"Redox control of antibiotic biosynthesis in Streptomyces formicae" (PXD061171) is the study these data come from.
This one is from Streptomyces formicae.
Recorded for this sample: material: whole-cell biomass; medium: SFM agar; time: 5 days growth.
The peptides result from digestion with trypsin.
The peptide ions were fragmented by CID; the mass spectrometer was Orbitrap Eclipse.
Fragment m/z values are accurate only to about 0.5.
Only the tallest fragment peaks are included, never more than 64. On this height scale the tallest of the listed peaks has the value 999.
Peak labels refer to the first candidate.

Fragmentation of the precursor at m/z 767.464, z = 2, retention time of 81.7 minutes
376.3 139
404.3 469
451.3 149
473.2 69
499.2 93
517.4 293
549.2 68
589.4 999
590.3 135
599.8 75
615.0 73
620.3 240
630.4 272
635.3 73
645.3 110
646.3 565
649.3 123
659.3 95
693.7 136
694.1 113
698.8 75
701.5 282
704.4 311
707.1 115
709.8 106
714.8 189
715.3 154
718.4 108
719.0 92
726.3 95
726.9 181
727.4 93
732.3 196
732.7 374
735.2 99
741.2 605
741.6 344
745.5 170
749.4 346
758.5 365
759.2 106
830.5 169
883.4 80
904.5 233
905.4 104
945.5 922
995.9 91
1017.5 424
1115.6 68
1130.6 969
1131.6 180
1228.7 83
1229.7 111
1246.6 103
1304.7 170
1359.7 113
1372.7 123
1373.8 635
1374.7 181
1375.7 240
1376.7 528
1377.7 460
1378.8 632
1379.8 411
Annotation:
589.4,y5
704.4,y6
904.5,y8
1017.5,y9
1130.6,y10
404.3,b1
517.4,b2
630.4,b3
701.5,b4
830.5,b5
945.5,b6
1246.6,b9
1359.7,b10
1115.6,b8-H2O
1228.7,b9-H2O
376.3,a1
758.5,prec-H2O^2
590.3,y5 13C
905.4,y8 13C
1131.6,y10 13C
Match: (+304.21)-VILAEDSTLLR
Confidence: 99%
PTMs: a TMTpro tag on the N-terminus
Chemical formula: C62[13C]7H121N15[15N]2O21
Monoisotopic mass: 1532.9098 Da
Intensity explained: 42%
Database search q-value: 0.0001
Taxon: Streptomyces formicae
Measured neutral mass: 1532.913 Da
Order not fixed by the main ion series: S7-L9